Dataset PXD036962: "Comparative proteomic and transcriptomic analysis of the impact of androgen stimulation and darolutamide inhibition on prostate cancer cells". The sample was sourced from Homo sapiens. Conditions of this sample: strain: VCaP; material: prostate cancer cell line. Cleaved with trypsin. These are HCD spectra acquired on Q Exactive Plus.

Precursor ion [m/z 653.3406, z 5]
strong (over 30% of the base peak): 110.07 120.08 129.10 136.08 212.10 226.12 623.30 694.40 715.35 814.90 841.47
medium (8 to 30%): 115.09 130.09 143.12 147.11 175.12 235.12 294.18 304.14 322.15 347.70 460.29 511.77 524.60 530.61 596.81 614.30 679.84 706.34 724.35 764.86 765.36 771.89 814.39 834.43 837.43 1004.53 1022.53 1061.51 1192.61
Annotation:
- 110.07: H immonium
- 120.08: F immonium
- 136.08: Y immonium
- 175.12: y1
- 226.12: internal-PQ
- 235.12: internal-PH
- 304.14: b3-H2O
- 322.15: b3
- 347.70: y6++
- 460.29: y4
- 530.61: y14+++
- 596.81: y10++
- 694.40: y6
- 715.35: b14-H2O++
- 724.35: b14++
- 771.89: b15-H2O++
- 837.43: b16++
- 841.47: y7
- 1004.53: y8
- 1061.51: b10
- 1192.61: y10
Call: SPHPSSALHFPTTSILPQTASTYFPHTAIR
Match probability: 90%
Could also be: none
Mods: none; Elemental formula: C149H224N40O43; Calculated monoisotopic mass: 3261.6571 Da; Bond coverage: 10 of 29; Taxon: Homo sapiens